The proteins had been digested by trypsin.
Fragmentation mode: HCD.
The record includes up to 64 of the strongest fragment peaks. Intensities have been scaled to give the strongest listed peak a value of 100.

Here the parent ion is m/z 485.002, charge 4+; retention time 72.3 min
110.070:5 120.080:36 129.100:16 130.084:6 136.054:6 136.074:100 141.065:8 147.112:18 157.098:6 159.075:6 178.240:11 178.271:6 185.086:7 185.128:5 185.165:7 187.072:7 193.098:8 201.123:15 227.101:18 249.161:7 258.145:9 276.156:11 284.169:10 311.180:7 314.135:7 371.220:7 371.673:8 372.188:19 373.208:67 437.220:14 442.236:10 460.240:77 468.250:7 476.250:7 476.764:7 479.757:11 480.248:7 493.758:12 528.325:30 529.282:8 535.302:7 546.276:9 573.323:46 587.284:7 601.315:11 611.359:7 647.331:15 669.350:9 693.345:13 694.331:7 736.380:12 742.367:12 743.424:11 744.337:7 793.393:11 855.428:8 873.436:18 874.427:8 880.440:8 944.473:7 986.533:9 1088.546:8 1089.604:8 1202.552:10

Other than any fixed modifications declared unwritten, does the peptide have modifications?
Yes. Modification entry: deamidation on N7.

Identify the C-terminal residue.
Lysine [K].

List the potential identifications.
KGSKEDN(+0.98)LIASGYLSPEK [very likely]

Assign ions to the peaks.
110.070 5 ?
120.080 36 ?
129.100 16 y1-H2O
130.084 6 y1-NH3
136.054 6 ?
136.074 100 imm. Y
141.065 8 internal AS-H2O
147.112 18 y1
157.098 6 ?
159.075 6 internal AS
178.240 11 ?
178.271 6 ?
185.086 7 ?
185.128 5 internal IA
185.165 7 ?
187.072 7 ?
193.098 8 ?
201.123 15 internal LS
227.101 18 internal PE
249.161 7 ?
258.145 9 y2-H2O
276.156 11 y2
284.169 10 ?
311.180 7 ?
314.135 7 internal SPE
371.220 7 ?
371.673 8 b7-H2O(2+)
372.188 19 ?
373.208 67 y3
437.220 14 b8(2+)
442.236 10 y4-H2O
460.240 77 y4
468.250 7 ?
476.250 7 y9(2+)
476.764 7 ?
479.757 11 ?
480.248 7 ?
493.758 12 b9(2+)
528.325 30 ?
529.282 8 b10(2+)
535.302 7 ?
546.276 9 ?
573.323 46 y5
587.284 7 ?
601.315 11 b12(2+)
611.359 7 ?
647.331 15 ?
669.350 9 ?
693.345 13 ?
694.331 7 ?
736.380 12 y6
742.367 12 ?
743.424 11 ?
744.337 7 ?
793.393 11 ?
855.428 8 b8-H2O
873.436 18 b8
874.427 8 ?
880.440 8 y8
944.473 7 ?
986.533 9 b9
1088.546 8 ?
1089.604 8 ?
1202.552 10 ?

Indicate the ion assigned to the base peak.
m/z 136.074 is identified as imm. Y, representing the immonium ion of tyrosine.

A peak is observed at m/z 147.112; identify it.
Peak m/z 147.112 -> y1: the last residue (K), charge 1+.

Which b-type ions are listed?
b8, b9, b10 and b12.

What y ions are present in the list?
y1, y2, y3, y4, y5, y6, y8 and y9.